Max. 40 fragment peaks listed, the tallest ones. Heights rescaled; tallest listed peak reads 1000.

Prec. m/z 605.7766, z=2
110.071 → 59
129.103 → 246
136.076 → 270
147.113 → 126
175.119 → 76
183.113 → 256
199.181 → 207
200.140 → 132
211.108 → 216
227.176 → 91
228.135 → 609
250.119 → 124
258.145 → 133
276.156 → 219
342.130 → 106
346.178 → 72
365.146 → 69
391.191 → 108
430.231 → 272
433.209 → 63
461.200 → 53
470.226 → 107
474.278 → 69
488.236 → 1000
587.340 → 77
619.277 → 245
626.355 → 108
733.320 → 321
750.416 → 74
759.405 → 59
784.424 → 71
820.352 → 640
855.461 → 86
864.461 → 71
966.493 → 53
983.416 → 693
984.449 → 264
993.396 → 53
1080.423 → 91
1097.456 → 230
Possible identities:
1) LNYSNMPDEK [99%]
Precursor error: +4.2 ppm | Matched intensity: 62% | Bond coverage: 7 of 9 | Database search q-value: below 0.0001 | Measured neutral mass: 1209.539 Da
Assigned peaks: 147.11 = y1 +K, 276.16 = y2 +E, 488.24 = y4 +PD, 619.28 = y5 +M, 733.32 = y6 +N, 983.42 = y8 +YS, 1097.46 = y9 +N, 228.14 = b2 +LN, 129.10 = y1-H2O, 258.15 = y2-H2O, 470.23 = y4-H2O, 1080.42 = y9-NH3, 211.11 = b2-NH3, 461.20 = b4-NH3, 200.14 = a2, 342.13 = PDE internal, 365.15 = NYS internal, 136.08 = immonium Y

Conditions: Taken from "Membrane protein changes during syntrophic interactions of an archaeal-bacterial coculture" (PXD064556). Species in the dataset: Nitratidesulfovibrio vulgaris str. Hildenborough and Methanococcus maripaludis S2. The sample: treatment: monoculture; material: whole cells; medium: CCMA medium, anaerobic, 37 °C; time: stationary phase. Enzyme used for proteolysis: trypsin. Acquired on Orbitrap Exploris 480 with HCD.